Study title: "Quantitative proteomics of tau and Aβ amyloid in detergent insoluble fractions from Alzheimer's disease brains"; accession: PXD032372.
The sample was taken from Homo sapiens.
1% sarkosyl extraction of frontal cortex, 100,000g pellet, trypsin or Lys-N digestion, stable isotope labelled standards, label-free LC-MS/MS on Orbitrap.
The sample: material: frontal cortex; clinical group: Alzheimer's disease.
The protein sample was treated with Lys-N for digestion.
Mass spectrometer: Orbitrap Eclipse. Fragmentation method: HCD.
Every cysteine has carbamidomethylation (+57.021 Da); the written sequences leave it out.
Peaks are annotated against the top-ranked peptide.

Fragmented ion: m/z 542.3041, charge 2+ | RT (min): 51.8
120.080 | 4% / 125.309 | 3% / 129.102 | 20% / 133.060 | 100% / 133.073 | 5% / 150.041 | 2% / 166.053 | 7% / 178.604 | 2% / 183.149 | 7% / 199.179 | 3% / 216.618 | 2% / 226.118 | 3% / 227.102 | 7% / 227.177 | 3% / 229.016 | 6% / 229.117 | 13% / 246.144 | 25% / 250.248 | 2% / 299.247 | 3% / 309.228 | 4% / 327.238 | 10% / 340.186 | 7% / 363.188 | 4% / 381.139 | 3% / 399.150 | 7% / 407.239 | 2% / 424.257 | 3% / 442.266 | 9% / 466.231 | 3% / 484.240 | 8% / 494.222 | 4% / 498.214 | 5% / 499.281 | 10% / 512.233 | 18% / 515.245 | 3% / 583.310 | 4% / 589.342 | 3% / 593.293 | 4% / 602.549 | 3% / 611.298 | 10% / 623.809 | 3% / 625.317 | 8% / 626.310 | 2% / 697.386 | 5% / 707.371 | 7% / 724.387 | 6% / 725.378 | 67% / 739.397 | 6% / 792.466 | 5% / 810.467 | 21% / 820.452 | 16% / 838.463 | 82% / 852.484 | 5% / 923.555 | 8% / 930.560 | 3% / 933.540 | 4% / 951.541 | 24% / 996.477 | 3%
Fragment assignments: 133.060 y1 | 246.144 y2 | 327.238 b3 | 442.266 b4 | 499.281 b5 | 725.378 b7 | 363.188 b7^2+ | 838.463 b8 | 951.541 b9 | 229.117 y2-NH3 | 625.317 y6-NH3 | 309.228 b3-H2O | 424.257 b4-H2O | 707.371 b7-H2O | 820.452 b8-H2O | 933.540 b9-H2O | 299.247 a3 | 697.386 a7 | 810.467 a8 | 923.555 a9 | 227.102 PE internal | 340.186 PEI internal | 399.150 N[Deamidated]GPE internal
Leading candidate: KVVN[Deamidated]GPEILN, probability 0.99
Calculated mass: 1082.5972 Da | Bond coverage: 6 of 9 | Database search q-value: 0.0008 | Protein match: Vesicle-fusing ATPase (NSF, P46459) | Observed mass: 1082.594 Da | Stretches of unproven order: K1-V3, P6-E7